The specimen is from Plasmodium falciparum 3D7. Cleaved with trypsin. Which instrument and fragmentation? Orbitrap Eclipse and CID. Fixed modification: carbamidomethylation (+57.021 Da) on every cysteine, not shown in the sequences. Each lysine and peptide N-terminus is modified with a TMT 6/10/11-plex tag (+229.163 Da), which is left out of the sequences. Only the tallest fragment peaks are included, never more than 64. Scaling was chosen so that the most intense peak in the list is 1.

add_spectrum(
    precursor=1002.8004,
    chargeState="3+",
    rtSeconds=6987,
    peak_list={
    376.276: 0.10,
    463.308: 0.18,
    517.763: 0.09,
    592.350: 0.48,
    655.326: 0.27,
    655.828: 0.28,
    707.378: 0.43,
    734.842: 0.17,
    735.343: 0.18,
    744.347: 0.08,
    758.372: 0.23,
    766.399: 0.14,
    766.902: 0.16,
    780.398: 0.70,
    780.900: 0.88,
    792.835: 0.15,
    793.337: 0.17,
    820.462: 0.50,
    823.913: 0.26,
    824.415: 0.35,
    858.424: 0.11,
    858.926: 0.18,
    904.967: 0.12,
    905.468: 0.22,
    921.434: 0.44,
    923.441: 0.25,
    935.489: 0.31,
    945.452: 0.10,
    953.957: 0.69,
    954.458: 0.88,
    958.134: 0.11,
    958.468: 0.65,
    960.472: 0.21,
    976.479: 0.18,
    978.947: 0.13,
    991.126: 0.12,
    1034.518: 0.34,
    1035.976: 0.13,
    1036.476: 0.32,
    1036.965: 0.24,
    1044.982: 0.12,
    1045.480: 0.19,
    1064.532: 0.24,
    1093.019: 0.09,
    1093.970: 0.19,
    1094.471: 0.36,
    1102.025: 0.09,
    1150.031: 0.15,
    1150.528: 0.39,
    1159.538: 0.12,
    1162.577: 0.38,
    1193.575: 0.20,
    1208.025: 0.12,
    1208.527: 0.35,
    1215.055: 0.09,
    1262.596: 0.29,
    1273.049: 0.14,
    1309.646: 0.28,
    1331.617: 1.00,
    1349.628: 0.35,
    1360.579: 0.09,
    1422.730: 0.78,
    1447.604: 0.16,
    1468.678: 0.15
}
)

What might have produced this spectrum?
EGPNMYIQFLHSS[+79.9663]EEDIDESK
Confidence in the match: 98%

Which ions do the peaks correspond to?
780.900	b11^2 isotope
1422.730	b10
780.398	b11^2
820.462	y5
592.350	y3
921.434	b6
707.378	y4
1162.577	b8
1094.471	b16^2 isotope
1349.628	y10-98
824.415	b12^2 isotope
1034.518	b7
935.489	y6
1262.596	y9-98
1309.646	b9
823.913	b12^2
1064.532	y7
758.372	b5
1193.575	y8
1093.970	b16^2
1045.480	b16-98^2 isotope
463.308	y2
858.926	b13-98^2 isotope
793.337	y11^2 isotope
1447.604	y10
792.835	y11^2
1208.025	b18^2
1044.982	b16-98^2
858.424	b13-98^2
376.276	y1
1360.579	y9